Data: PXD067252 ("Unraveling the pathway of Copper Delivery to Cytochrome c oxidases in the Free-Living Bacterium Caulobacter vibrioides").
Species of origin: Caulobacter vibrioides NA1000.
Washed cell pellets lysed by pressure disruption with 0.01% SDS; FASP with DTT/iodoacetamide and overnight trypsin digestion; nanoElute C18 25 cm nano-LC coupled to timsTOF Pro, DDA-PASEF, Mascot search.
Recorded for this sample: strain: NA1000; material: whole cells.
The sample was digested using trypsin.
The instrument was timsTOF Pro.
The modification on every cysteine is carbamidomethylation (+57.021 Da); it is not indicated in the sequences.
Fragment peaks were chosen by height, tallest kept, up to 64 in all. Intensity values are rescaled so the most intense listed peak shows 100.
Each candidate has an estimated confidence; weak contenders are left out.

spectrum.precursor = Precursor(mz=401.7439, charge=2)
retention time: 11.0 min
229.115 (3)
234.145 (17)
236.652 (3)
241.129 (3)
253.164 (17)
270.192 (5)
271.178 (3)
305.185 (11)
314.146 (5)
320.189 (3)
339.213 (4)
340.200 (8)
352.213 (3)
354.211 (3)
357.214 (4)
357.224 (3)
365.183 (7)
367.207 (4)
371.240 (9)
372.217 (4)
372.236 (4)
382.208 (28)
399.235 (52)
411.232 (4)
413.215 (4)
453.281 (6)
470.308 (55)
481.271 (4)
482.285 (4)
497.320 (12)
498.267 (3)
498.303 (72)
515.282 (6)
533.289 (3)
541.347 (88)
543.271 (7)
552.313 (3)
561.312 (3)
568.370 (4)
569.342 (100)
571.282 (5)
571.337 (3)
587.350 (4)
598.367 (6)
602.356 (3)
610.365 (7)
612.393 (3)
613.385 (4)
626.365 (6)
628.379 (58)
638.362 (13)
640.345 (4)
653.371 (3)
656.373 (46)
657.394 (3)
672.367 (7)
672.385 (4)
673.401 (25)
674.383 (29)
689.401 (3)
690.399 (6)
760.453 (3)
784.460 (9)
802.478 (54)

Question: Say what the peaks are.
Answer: 569.342 b5+, 541.347 a5+, 498.303 b4+, 628.379 a6+, 470.308 a4+, 802.478 precursor+, 399.235 b3+, 656.373 b6+, 382.208 b3-NH3+, 253.164 b2-NH3+, 234.145 y2+, 638.362 b6-H2O+, 305.185 y3+, 371.240 a3+, 672.367 y6-NH3+, 515.282 y5-H2O+, 270.192 b2+, 481.271 b4-NH3+, 689.401 y6+, 533.289 y5+, 552.313 b5-NH3+

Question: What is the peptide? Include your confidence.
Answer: IREVASK, probability 99%